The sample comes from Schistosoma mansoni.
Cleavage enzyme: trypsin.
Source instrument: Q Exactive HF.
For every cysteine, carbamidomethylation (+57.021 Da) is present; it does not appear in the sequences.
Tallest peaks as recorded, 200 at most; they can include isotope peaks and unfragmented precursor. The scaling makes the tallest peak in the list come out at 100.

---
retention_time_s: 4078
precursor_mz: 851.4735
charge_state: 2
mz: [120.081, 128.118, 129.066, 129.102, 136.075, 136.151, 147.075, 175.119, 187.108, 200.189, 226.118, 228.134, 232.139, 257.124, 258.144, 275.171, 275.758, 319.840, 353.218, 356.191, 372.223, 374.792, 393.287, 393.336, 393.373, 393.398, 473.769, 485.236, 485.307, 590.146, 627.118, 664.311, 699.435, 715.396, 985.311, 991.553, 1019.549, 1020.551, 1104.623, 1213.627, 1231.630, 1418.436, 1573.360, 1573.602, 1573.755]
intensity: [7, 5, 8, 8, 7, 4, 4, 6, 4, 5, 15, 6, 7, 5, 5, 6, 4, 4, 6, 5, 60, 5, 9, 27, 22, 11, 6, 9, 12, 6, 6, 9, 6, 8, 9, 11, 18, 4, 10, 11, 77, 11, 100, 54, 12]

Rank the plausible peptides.
* LNQELIYETLLPQK: 99%

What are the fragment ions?
y1-H2O 129.10 | Imm-Y 136.08 | b2 228.13 | y2-NH3 258.14 | y2 275.17 | b3 356.19 | y3 372.22 | b4 485.24 | y4 485.31 | y6 699.44 | y8 991.55 | y9 1104.62

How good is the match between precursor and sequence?
The calculated m/z comes out at 851.4747, for an error of -1.4 ppm.